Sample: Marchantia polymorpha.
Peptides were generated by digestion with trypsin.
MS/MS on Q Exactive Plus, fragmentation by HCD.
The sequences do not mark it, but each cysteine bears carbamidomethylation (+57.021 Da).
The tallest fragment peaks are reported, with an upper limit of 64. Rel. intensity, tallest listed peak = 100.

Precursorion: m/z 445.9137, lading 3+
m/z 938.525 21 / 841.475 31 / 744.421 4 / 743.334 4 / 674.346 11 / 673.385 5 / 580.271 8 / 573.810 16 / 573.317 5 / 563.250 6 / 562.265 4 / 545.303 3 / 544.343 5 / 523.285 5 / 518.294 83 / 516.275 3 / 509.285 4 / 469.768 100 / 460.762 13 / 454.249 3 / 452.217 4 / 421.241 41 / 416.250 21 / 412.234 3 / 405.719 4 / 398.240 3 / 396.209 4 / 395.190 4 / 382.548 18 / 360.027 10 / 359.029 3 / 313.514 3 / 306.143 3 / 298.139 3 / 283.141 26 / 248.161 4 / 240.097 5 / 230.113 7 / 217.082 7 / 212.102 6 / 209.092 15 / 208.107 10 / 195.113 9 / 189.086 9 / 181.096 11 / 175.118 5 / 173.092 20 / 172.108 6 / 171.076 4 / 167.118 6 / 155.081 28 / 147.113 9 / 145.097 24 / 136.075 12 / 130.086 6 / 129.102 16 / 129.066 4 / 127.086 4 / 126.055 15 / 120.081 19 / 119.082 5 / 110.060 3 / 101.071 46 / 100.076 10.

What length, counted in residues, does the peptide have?
13 residues.

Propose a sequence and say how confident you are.
ATQPPPAEKPATK
Chance of being right: 0.99
Other contenders: n/a

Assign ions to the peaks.
y9++ at 469.77, y10++ at 518.29, immonium Q at 101.07, y8++ at 421.24, y8 at 841.48, b2-H2O at 155.08, b3-H2O at 283.14, a2 at 145.10, y9 at 938.53, y4 at 416.25, b2 at 173.09, y11-NH3++ at 573.81, y1-H2O at 129.10, y9-H2O++ at 460.76, int PP at 195.11, y1 at 147.11, int TQ at 230.11, int PP-CO at 167.12, int TQ-H2O at 212.10, y1-NH3 at 130.09, int PPAEK at 523.29, y6 at 673.39, y5 at 544.34, y11-H2O++ at 573.32, y10-H2O++ at 509.29, int PPAE at 395.19, y7 at 744.42, y2 at 248.16, y8-H2O++ at 412.23, y4-H2O at 398.24, int PAE at 298.14

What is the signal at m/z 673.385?
That's y6 at m/z 673.385, in other words the last 6 residues (EKPATK), charge 1+.

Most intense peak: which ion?
m/z 469.768 = y9++; the last 9 residues (PPAEKPATK), charge 2+.

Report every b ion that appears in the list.
b2.

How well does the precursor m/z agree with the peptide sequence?
Error in ppm: -0.1 (calculated m/z 445.9137).